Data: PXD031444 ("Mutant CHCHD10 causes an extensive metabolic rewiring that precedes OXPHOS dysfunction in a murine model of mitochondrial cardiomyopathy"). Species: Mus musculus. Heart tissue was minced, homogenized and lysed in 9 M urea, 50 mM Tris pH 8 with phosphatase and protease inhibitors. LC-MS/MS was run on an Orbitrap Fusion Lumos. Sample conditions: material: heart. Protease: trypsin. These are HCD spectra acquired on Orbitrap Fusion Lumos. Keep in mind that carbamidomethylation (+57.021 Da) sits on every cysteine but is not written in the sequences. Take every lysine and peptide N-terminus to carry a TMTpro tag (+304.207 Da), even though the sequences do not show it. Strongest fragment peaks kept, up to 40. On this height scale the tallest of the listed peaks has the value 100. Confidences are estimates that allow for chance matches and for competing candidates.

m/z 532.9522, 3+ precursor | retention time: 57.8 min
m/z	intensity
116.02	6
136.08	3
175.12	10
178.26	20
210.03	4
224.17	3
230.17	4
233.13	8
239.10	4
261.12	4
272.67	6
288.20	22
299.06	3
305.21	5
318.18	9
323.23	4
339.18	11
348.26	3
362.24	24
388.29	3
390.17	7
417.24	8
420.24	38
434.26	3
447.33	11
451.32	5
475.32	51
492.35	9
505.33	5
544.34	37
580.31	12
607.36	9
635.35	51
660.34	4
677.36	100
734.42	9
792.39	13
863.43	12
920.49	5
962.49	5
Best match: GICVADPYEIR
Reliability: confident, 99%
Calculated monoisotopic mass: 1595.8302 Da
Explained intensity: 70%
Protein match: Complement C3 (C3, P01027)
Neutral mass: 1595.835 Da
Residues whose order the peaks leave open: none
Peaks accounted for:
| m/z | ion |
|---|---|
| 136.08 | imm Y |
| 175.12 | y1 |
| 233.13 | internal-PY-CO |
| 261.12 | internal-PY |
| 288.20 | y2 |
| 305.21 | cleaved tag |
| 339.18 | y5^2 |
| 362.24 | b1 |
| 390.17 | internal-PYE |
| 417.24 | y3 |
| 447.33 | a2 |
| 475.32 | b2 |
| 580.31 | y4 |
| 607.36 | a3 |
| 635.35 | b3 |
| 660.34 | y5-NH3 |
| 677.36 | y5 |
| 734.42 | b4 |
| 792.39 | y6 |
| 863.43 | y7 |
| 920.49 | b6 |
| 962.49 | y8 |